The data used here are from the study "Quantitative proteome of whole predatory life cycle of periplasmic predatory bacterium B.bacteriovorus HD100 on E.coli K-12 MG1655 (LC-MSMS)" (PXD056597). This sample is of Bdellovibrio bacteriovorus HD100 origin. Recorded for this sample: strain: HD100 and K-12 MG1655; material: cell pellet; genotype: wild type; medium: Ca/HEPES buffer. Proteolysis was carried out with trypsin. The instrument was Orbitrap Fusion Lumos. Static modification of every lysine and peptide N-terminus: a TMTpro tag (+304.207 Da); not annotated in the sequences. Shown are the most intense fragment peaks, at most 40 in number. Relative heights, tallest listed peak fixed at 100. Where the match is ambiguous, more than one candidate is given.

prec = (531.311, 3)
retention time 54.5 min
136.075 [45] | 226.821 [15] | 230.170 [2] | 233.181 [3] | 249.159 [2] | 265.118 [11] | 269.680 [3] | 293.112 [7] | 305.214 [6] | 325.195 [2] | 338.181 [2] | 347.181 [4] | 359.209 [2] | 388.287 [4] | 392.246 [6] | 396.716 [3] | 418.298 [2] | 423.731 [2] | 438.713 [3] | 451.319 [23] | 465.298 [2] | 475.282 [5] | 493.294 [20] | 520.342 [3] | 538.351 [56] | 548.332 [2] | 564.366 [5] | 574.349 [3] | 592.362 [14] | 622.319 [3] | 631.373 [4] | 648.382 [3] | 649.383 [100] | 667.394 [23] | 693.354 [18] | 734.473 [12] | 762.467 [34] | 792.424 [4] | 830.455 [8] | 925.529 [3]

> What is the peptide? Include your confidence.
- STVGIYESK [99%]

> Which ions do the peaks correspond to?
- 451.319: y1 +K
- 538.351: y2 +S
- 269.680: y2^2+
- 667.394: y3 +E
- 830.455: y4 +Y
- 392.246: b1 +S
- 493.294: b2 +T
- 592.362: b3 +V
- 649.383: b4 +G
- 762.467: b5 +I
- 925.529: b6 +Y
- 520.342: y2-H2O
- 325.195: y3-H2O^2+
- 475.282: b2-H2O
- 574.349: b3-H2O
- 631.373: b4-H2O
- 465.298: a2
- 564.366: a3
- 734.473: a5
- 265.118: internal-YE-CO
- 293.112: internal-YE
- 136.075: Imm-Y
- 305.214: intact tag

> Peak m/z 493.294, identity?
That's b2 at m/z 493.294, in other words the first 2 residues (ST), charge 1+.

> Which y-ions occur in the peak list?
y1, y2, y3 and y4.

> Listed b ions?
b1, b2, b3, b4, b5 and b6.

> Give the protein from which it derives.
Trypsin (Bd0629, Q6MQ55), residues 48 to 56.